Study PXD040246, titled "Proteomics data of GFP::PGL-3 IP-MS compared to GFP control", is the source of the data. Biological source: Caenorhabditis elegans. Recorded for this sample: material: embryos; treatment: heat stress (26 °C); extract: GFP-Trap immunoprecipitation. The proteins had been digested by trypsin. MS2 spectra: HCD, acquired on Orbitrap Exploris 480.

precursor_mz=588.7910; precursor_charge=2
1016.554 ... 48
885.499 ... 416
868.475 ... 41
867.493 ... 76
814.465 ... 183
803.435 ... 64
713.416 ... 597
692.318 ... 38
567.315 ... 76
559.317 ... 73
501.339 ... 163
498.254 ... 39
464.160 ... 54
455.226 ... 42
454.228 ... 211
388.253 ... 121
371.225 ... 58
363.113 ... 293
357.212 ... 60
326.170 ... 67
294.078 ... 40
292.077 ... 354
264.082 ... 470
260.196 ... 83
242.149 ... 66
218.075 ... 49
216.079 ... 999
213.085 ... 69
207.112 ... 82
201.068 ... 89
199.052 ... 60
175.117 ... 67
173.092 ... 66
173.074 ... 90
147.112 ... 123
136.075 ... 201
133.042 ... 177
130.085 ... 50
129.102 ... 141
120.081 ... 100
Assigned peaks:
  129.102 y1-H2O
  130.085 y1-NH3
  133.042 a1
  147.112 y1
  173.092 int AT
  213.085 int PD
  242.149 int LQ
  260.196 y2
  264.082 a2
  292.077 b2
  326.170 int PDL
  357.212 y6++
  363.113 b3
  371.225 y3-NH3
  388.253 y3
  454.228 int PDLQ
  464.160 b4
  501.339 y4
  567.315 int PDLQI
  713.416 y6
  814.465 y7
  867.493 y8-H2O
  868.475 y8-NH3
  885.499 y8
Rank 1: C[Carbamidomethyl]MATPDLQIK
Conf.: 0.99
PTMs: carbamidomethylation on C1 | Matched intensity: 66% | Bonds covered: 7 of 9 | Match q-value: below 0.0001 | From protein: Importin N-terminal domain-containing protein (imb-3, Q9N5V3) | Taxon: Caenorhabditis elegans | Observed mass: 1175.567 Da | Residues whose order the peaks leave open: C1-M2, P5-D6